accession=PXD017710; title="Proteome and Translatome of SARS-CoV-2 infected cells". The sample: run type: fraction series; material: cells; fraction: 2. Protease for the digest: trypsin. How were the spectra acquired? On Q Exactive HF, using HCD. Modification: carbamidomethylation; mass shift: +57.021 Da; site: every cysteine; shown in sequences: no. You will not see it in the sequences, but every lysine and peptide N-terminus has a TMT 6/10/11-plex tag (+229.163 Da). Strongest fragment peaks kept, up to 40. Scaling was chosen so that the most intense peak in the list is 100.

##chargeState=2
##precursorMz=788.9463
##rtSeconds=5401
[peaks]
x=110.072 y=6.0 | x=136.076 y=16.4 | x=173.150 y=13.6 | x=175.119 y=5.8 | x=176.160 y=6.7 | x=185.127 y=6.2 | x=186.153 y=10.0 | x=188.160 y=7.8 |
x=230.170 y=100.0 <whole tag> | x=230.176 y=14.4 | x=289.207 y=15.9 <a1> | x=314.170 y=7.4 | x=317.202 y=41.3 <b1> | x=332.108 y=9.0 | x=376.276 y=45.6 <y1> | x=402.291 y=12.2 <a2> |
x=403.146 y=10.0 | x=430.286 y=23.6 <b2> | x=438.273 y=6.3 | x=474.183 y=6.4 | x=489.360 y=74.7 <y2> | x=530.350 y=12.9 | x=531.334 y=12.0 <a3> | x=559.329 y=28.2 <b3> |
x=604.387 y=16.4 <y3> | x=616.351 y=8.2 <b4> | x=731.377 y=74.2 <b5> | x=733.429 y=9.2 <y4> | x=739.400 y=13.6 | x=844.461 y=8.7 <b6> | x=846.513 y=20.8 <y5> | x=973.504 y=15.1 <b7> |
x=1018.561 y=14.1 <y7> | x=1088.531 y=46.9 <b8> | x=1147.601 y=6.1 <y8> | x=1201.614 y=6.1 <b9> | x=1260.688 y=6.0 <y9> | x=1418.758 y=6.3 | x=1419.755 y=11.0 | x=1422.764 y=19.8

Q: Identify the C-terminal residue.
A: Lysine, symbol K.

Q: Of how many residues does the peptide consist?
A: 10 amino acid residues.

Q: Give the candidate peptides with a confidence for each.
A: SLEGDLEDLK 0.99

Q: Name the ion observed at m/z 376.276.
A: Identity of m/z 376.276: y1 - the last residue (K), charge 1+.